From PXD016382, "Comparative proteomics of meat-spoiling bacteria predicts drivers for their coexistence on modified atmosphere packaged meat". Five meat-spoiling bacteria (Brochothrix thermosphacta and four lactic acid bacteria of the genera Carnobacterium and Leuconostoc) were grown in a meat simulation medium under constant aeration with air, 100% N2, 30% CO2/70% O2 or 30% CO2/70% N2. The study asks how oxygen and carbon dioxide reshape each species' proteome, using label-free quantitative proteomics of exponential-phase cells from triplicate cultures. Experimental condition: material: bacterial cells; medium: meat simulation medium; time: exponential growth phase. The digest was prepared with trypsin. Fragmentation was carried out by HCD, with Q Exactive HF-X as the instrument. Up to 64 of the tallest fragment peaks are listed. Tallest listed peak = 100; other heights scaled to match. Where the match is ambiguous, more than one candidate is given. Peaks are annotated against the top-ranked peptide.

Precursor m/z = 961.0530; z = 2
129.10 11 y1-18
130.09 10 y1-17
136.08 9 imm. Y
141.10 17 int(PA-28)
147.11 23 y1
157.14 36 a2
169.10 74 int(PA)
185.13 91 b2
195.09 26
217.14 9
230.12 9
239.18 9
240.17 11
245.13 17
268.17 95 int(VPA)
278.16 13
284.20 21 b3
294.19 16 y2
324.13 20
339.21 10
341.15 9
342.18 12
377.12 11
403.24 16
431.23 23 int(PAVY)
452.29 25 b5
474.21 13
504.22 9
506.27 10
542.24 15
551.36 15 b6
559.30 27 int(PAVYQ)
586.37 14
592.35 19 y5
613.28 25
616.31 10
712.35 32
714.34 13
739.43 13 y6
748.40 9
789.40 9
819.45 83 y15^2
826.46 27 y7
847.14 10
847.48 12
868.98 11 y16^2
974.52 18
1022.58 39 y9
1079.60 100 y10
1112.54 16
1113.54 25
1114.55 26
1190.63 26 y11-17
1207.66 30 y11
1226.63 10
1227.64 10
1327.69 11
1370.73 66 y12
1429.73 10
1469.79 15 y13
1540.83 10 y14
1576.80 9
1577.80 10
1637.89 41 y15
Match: AIVPAVYQGPVSFGQLFK
Match confidence: 90%
Modifications: none
Backbone bonds with an ion: 13 of 17
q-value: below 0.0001
Precursor neutral mass: 1920.091 Da